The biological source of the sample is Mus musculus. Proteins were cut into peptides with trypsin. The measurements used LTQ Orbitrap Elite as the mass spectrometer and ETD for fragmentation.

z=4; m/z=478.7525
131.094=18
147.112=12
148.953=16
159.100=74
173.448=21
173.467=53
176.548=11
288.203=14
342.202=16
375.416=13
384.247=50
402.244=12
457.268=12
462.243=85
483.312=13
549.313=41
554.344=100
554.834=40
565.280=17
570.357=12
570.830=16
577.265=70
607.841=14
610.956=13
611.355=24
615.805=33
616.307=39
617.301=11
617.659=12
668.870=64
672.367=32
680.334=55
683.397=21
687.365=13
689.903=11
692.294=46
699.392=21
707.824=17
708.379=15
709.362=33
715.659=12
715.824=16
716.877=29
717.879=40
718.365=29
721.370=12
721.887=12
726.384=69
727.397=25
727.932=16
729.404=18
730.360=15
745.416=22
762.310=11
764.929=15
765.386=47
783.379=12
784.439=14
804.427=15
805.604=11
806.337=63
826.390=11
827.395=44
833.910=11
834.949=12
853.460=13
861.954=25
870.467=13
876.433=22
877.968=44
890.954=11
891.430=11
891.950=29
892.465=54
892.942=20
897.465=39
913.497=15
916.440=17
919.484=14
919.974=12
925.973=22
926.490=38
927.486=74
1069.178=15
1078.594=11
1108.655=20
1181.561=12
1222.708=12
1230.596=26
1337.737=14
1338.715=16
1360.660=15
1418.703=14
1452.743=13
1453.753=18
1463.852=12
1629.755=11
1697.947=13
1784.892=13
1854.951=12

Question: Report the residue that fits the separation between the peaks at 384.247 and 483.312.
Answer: Subtraction gives 99.065, which matches the residue mass of valine (V) (99.068).

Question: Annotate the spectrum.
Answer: 147.112 y1 +K; 131.094 z1 +K; 384.247 z3 +RP; 483.312 z4 +V; 554.344 z5 +A; 683.397 z6 +E; 342.202 z6^2+; 784.439 z7 +T; 611.355 z11^2+; 668.870 z12^2+ +D; 726.384 z13^2+ +D; 804.427 z14^2+ +R; 462.243 c4; 577.265 c5 +D; 692.294 c6 +D; 806.337 c7 +N; 565.280 c10^2+ +LPL; 1230.596 c11 +T; 615.805 c11^2+; 680.334 c12^2+ +E; 765.386 c14^2+ +AV; 891.950 c16^2+ +RP; 1222.708 z11+H; 1337.737 z12+H; 616.307 c11^2+ isotope

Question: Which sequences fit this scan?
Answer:
1. SSNRDDNLPLTEAVRPK - 0.99

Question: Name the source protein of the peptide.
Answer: Synapse-associated protein 1 (Syap1, Q9D5V6), residues 245 to 261.

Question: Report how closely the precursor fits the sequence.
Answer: The m/z calculates to 478.7525, so the error is -0.1 ppm.

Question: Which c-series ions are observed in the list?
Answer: c4, c5, c6, c7, c10, c11, c12, c14 and c16.